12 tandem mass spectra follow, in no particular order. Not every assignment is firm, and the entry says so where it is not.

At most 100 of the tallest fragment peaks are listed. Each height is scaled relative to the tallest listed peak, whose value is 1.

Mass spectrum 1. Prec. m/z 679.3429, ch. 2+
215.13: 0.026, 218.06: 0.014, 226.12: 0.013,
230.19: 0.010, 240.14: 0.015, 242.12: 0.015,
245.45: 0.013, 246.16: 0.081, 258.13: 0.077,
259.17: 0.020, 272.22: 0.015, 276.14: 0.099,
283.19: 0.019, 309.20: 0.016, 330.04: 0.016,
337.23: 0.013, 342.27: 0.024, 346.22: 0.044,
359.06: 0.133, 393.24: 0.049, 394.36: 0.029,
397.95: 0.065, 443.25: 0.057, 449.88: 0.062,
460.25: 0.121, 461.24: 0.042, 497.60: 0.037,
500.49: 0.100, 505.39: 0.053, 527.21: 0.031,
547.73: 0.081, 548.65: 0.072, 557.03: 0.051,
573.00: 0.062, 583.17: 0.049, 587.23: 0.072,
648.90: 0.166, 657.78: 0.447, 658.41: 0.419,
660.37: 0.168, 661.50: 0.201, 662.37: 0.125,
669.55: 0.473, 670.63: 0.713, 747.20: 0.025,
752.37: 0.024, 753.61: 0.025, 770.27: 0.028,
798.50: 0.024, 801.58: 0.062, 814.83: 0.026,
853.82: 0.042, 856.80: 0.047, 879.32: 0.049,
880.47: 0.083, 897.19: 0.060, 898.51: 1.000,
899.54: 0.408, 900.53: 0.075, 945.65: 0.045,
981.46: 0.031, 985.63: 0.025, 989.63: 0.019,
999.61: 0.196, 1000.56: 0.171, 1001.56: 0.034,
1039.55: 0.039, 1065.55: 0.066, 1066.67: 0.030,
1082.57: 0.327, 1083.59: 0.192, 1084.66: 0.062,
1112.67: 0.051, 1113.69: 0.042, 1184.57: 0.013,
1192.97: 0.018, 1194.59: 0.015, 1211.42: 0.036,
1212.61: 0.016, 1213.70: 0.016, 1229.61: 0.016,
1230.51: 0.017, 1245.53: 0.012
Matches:
- (+43.01)-AMLTPKPAGGDEK 0.85
PTMs: carbamylation on the N-terminus; Mass error: +0.4 ppm; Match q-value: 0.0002; Source protein: Proliferation marker protein Ki-67 (MKI67, P46013); Residues the ladder does not order: A1-M2, K6-A8, G9-D11, E12-K13
Peaks accounted for: 898.51 -> y9 | 670.63 -> precursor-H2O^2 | 899.54 -> y9 isotope | 1082.57 -> b11 | 999.61 -> y10 | 1083.59 -> b11 isotope | 359.06 -> b3 | 460.25 -> b4 | 500.49 -> y10^2 | 276.14 -> y2 | 880.47 -> y9-H2O | 246.16 -> b2 | 258.13 -> y2-H2O | 1065.55 -> b11-NH3 | 801.58 -> y8 | 449.88 -> y9^2 | 443.25 -> b4-NH3 | 505.39 -> y5 | 557.03 -> y11^2 | 1112.67 -> y11 | 1113.69 -> y11 isotope | 461.24 -> b4 isotope | 981.46 -> y10-H2O | 1066.67 -> b11-NH3 isotope

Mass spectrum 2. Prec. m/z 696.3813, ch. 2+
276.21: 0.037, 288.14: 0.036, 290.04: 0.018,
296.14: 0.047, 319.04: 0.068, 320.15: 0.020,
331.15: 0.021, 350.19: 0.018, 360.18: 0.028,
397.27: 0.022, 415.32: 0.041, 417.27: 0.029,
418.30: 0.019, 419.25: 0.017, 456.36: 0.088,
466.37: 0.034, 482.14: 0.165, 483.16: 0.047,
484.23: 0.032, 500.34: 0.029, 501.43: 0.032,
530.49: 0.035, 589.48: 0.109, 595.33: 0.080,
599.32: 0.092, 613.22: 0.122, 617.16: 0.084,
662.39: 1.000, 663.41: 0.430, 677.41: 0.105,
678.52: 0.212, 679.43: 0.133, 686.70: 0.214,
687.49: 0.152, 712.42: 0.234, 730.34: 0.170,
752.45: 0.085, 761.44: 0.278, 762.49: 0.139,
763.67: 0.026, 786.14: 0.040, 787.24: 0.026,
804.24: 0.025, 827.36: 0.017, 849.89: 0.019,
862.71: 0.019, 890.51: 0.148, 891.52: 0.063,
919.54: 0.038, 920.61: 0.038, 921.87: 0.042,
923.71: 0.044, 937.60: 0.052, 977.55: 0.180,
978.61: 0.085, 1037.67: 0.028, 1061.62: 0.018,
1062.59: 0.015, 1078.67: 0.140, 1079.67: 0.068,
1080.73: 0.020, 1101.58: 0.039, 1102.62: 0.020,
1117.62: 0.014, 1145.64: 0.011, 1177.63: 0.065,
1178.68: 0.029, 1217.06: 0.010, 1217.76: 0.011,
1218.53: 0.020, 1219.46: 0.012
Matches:
- ITVTSEVPFSK(+27.99)R 0.90
PTMs: formylation on K11; Mass error: +1.7 ppm; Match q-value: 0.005; Residues the ladder does not order: I1-T2, P8-S10
Peaks accounted for: 662.39 -> y5 | 663.41 -> y5 isotope | 761.44 -> y6 | 712.42 -> b7-H2O | 977.55 -> y8 | 730.34 -> b7 | 890.51 -> y7 | 1078.67 -> y9 | 762.49 -> y6 isotope | 589.48 -> y10^2 | 978.61 -> y8 isotope | 1079.67 -> y9 isotope | 1177.63 -> y10 | 891.52 -> y7 isotope | 296.14 -> b3-H2O | 415.32 -> b4 | 1178.68 -> y10 isotope | 397.27 -> b4-H2O | 331.15 -> y2 | 1217.76 -> b11

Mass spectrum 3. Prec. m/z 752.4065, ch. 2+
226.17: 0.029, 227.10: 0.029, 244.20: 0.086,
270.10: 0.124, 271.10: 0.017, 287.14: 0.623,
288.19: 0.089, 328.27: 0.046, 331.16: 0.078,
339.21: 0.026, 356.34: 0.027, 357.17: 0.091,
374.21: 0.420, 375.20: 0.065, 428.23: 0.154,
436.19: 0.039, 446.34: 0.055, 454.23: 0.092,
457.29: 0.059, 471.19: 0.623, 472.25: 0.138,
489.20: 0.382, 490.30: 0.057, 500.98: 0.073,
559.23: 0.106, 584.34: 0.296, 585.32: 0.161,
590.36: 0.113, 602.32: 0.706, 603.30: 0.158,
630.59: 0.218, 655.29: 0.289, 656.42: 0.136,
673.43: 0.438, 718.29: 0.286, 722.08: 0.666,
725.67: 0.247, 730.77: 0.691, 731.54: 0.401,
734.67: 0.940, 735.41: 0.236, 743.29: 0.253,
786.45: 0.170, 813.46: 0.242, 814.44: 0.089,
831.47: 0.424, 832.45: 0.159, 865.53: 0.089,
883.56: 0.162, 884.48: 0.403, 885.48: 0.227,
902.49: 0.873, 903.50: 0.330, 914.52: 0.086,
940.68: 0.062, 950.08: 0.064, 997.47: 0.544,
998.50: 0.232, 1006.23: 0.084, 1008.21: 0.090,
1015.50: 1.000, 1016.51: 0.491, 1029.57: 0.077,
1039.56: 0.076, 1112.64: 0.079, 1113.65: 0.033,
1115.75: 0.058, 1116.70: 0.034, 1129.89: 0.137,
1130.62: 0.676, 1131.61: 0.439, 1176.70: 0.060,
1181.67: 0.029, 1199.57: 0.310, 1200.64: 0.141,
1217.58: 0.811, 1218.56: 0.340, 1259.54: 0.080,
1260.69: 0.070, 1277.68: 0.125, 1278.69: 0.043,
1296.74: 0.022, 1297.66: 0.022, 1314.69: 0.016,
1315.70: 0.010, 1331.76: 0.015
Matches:
- MNKNNAK(+43.01)ALSTLR 0.55
Peaks accounted for: 902.49 -> y8 | 602.32 -> b5 | 1130.62 -> y10 | 471.19 -> b4-NH3 | 1131.61 -> y10 isotope | 673.43 -> b6 | 831.47 -> y7 | 374.21 -> b3 | 903.50 -> y8 isotope | 1199.57 -> b11-NH3 | 584.34 -> b5-H2O | 655.29 -> b6-H2O | 743.29 -> precursor-H2O^2 | 813.46 -> y7-H2O | 832.45 -> y7 isotope | 603.30 -> b5 isotope | 1200.64 -> b11-NH3 isotope | 472.25 -> b4-NH3 isotope | 656.42 -> b6-H2O isotope | 270.10 -> y2-H2O | 357.17 -> b3-NH3 | 288.19 -> y2 | 1112.64 -> y10-H2O | 375.20 -> b3 isotope | 1115.75 -> b10 | 1116.70 -> b10 isotope

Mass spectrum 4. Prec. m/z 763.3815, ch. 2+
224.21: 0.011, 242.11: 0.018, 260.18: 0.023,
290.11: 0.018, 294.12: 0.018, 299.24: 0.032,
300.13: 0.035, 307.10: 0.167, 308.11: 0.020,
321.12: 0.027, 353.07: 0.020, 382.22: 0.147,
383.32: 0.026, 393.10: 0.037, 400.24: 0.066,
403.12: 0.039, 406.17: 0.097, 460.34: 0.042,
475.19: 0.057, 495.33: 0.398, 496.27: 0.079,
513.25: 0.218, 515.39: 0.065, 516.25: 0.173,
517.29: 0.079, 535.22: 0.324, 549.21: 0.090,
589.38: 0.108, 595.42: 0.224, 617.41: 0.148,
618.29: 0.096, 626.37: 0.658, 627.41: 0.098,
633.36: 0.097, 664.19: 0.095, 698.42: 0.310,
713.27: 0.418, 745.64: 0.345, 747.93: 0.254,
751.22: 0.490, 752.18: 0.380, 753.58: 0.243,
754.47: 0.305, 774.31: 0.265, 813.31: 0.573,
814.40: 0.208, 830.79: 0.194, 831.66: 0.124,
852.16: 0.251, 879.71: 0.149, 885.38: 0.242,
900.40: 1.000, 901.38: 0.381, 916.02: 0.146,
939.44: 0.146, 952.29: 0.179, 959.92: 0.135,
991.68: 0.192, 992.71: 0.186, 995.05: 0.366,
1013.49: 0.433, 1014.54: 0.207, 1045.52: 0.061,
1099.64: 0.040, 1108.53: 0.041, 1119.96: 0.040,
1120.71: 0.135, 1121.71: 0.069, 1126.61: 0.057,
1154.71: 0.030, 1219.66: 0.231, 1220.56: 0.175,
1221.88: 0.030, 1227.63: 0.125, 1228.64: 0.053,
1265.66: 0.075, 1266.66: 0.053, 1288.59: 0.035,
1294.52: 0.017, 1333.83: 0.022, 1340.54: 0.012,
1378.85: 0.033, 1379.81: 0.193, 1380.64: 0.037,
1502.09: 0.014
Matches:
- (+43.01)-GVVTLLSDYEVC(+57.02)K 0.90
PTMs: carbamylation on the N-terminus and carbamidomethylation on C12; Mass error: -0.6 ppm; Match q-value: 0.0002; Residues the ladder does not order: G1-V3, C12-K13
Peaks accounted for: 900.40 -> y7 | 626.37 -> b6 | 813.31 -> y6 | 1013.49 -> y8 | 713.27 -> y12^2 or b7 | 495.33 -> b5-H2O | 901.38 -> y7 isotope | 535.22 -> y4 | 698.42 -> y5 | 754.47 -> precursor-H2O^2 | 1219.66 -> b11 | 513.25 -> b5 | 814.40 -> y6 isotope | 1014.54 -> y8 isotope | 1220.56 -> b11 isotope | 307.10 -> y2 | 382.22 -> b4-H2O | 1227.63 -> y10 | 627.41 -> b6 isotope | 406.17 -> y3 | 400.24 -> b4 | 1126.61 -> y9 | 1228.64 -> y10 isotope | 1108.53 -> y9-H2O | 299.24 -> b3 | 383.32 -> b4-H2O isotope | 290.11 -> y2-NH3

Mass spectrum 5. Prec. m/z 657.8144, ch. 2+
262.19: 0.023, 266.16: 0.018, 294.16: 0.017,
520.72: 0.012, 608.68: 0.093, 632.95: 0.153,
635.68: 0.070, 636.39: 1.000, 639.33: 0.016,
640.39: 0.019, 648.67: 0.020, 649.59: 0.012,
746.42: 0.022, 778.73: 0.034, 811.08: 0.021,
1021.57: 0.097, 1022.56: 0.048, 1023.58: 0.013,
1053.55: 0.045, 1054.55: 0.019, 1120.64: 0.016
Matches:
- (+57.02)-HVGSNLC(+57.02)LDSR 0.30
- H(+57.02)VGSNLC(+57.02)LDSR 0.05
The doubt is over which residue is modified.
Peaks accounted for, assuming the first: 1021.57 -> y9 | 1022.56 -> y9 isotope | 1053.55 -> b9 | 262.19 -> y2 | 746.42 -> y6-NH3 | 1054.55 -> b9 isotope

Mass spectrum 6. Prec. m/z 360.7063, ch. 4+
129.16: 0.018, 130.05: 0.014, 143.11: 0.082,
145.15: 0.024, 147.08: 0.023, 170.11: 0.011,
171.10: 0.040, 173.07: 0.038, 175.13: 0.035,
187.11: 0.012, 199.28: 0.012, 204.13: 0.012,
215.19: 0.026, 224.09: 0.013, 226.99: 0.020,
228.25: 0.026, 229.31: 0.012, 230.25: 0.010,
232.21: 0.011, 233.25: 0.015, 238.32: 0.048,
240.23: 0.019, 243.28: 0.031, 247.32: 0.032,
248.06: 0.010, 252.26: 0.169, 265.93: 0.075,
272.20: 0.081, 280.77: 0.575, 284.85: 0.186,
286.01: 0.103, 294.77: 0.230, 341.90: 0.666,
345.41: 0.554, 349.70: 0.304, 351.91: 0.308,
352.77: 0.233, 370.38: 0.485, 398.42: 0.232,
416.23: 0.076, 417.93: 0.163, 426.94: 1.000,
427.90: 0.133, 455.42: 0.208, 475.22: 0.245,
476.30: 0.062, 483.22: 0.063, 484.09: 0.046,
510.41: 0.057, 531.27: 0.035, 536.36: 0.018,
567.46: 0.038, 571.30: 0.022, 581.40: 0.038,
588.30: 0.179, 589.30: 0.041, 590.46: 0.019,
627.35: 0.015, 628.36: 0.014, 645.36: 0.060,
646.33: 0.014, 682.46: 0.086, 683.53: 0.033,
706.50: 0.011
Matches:
- (+57.02)-C(+57.02)KELGITALHIK 0.55
- C(+57.02)KE(+57.02)LGITALHIK 0.15
The doubt is over which residue is modified.
Peaks accounted for, assuming the first: 426.94 -> y8^2 | 341.90 -> y6^2 | 475.22 -> b3 | 398.42 -> y7^2 | 294.77 -> b4^2 | 588.30 -> b4 | 417.93 -> y8-H2O^2 | 682.46 -> y6 | 476.30 -> b3 isotope | 645.36 -> b5 | 510.41 -> y4 | 238.32 -> b3^2 | 589.30 -> b4 isotope | 581.40 -> y5 | 683.53 -> y6 isotope | 243.28 -> y2-NH3 | 147.08 -> y1 | 571.30 -> b4-NH3 | 646.33 -> b5 isotope

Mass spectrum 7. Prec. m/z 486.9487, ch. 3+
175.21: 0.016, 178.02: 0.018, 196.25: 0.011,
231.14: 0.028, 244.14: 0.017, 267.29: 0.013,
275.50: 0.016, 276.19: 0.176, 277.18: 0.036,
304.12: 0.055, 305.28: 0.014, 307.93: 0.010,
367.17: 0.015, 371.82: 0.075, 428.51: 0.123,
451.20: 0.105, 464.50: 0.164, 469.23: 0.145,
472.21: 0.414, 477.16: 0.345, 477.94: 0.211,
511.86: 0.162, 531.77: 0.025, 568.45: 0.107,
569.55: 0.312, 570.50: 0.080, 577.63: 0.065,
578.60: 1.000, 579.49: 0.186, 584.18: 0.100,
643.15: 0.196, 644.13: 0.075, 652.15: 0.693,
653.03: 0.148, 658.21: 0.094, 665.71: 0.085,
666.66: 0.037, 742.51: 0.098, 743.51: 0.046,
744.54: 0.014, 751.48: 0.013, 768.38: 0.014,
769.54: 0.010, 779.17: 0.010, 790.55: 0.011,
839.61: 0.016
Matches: unknown

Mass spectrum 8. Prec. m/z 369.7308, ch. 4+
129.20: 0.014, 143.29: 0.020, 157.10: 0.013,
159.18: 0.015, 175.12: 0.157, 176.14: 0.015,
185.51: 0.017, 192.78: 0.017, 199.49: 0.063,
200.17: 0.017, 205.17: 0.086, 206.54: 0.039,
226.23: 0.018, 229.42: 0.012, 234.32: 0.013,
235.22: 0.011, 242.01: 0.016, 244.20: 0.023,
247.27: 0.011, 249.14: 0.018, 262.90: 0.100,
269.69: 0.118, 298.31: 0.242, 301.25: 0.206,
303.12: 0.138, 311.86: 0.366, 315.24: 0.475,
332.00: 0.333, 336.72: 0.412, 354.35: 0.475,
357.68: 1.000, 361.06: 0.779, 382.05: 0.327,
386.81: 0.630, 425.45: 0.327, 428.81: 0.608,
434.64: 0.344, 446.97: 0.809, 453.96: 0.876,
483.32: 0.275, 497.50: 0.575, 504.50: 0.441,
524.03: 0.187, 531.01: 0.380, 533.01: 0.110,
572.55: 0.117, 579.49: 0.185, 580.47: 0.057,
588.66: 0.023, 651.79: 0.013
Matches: no peptide assigned

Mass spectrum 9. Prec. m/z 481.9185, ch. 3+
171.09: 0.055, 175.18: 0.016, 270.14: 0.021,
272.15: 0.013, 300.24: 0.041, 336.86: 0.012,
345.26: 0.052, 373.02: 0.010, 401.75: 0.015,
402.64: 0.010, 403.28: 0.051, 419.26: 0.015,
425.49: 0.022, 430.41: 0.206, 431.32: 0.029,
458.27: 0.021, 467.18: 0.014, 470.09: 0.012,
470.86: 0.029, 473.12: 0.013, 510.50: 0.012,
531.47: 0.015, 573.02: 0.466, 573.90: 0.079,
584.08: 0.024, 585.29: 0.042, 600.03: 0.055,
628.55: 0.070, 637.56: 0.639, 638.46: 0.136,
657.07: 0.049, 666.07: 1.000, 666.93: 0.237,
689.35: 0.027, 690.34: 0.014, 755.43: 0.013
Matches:
- C(+57.02)RGPLAM(+15.99)GLAQPR at M+1 0.70
Peaks accounted for: 430.41 -> y8^2 or b8^2

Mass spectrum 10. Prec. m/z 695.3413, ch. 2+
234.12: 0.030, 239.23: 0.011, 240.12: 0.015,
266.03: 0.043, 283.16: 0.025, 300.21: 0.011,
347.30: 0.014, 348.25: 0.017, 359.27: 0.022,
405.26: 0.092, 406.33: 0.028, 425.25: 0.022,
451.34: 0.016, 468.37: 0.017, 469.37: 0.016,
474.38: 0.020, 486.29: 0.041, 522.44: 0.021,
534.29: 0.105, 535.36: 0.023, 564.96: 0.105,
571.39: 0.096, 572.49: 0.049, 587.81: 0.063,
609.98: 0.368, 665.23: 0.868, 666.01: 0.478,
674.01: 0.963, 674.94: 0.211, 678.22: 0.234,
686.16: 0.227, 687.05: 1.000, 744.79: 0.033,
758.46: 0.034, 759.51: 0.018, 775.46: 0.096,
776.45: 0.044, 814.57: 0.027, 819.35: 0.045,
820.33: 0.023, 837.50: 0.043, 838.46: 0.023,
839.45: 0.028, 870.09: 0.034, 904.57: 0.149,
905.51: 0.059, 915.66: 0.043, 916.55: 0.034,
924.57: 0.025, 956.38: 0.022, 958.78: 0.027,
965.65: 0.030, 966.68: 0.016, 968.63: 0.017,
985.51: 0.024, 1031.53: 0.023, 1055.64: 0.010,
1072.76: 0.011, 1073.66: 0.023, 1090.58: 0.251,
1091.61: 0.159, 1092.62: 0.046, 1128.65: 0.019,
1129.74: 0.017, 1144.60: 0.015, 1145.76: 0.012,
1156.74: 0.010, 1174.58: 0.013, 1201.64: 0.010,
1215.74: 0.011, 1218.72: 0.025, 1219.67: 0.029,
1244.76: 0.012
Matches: no confident match

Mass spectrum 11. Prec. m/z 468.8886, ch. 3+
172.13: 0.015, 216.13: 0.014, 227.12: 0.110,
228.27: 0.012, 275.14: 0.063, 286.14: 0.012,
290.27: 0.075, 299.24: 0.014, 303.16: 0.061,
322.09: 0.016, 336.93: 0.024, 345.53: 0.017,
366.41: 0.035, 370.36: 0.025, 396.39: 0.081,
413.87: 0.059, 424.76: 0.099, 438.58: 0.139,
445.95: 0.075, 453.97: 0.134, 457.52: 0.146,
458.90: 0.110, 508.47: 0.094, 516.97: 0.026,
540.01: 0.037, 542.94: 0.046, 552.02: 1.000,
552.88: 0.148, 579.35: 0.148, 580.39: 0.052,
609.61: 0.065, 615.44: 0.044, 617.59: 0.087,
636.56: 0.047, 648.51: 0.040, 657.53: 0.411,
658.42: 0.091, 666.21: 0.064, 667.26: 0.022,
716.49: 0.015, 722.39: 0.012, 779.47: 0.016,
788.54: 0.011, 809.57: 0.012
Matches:
- (+57.02)-NMSVHLSPC(+57.02)FR 0.70
- NM(+57.02)SVHLSPC(+57.02)FR 0.05
The doubt is over which residue is modified.
Peaks accounted for, assuming the first: 552.02 -> y9^2 | 579.35 -> y4 | 458.90 -> y7^2 | 508.47 -> y8^2 | 617.59 -> y10^2 | 290.27 -> y4^2 | 666.21 -> y5 | 275.14 -> a2 | 303.16 -> b2 | 413.87 -> b7^2 | 580.39 -> y4 isotope | 370.36 -> b6^2 | 667.26 -> y5 isotope | 779.47 -> y6

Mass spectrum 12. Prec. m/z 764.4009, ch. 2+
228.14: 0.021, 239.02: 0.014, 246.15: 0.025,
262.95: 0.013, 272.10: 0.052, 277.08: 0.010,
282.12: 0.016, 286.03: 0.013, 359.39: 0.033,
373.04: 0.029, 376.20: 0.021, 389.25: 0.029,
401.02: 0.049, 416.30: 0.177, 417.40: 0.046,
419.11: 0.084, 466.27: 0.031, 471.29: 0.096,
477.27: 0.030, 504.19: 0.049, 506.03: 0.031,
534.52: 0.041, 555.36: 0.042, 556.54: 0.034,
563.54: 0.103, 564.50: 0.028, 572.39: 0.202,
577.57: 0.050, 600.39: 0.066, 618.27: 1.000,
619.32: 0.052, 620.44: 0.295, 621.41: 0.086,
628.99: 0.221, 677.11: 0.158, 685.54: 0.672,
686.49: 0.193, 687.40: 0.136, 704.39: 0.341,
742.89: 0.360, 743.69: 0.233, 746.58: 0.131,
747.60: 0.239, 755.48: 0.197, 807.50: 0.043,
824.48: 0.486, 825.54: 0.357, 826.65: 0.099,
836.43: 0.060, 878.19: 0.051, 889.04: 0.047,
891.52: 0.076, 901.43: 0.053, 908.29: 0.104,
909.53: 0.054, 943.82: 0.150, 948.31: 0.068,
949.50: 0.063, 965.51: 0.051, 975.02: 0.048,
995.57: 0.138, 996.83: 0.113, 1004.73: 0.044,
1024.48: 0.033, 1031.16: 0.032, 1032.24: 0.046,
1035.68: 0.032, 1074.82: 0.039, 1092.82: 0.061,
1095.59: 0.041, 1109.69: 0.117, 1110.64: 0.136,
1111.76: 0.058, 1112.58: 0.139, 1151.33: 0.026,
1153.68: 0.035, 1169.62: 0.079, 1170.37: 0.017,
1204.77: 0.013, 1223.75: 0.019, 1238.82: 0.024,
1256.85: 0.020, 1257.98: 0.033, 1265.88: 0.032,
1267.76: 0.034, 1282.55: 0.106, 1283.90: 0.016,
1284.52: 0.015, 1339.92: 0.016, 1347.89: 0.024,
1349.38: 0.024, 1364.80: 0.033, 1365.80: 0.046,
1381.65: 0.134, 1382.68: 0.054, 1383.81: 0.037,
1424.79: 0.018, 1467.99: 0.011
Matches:
- SMAQHLIENSK(+43.01)VK 0.85
PTMs: carbamylation on K11; Mass error: -0.2 ppm; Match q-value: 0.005; Source protein: Dedicator of cytokinesis protein 9 (DOCK9, Q9BZ29); Residues the ladder does not order: S1-Q4, H5-E8, S10-K11
Peaks accounted for: 618.27 -> y5 | 755.48 -> precursor-H2O^2 | 1110.64 -> y9 | 1381.65 -> b12 | 1282.55 -> b11 | 600.39 -> y5-H2O | 1111.76 -> y9 isotope | 1382.68 -> b12 isotope | 619.32 -> y5 isotope | 272.10 -> b3-H2O | 401.02 -> b4-NH3 | 504.19 -> y4 | 1024.48 -> b9 | 246.15 -> y2 | 228.14 -> y2-H2O

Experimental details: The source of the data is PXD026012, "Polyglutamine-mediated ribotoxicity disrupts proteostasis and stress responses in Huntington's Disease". The study covers Homo sapiens and Mus musculus. The study asks how polyglutamine-expanded huntingtin disrupts translation, leading to ribosome pausing, collisions and eIF5A depletion in Huntington's disease models. Proteomics was done on isolated polysomes, including RNase-digested polysomes, and on detergent-resistant aggregate fractions from HD mouse brain and cultured cells. Enzyme used for proteolysis: trypsin. Fragment masses are of low resolution, good to about 0.5 m/z.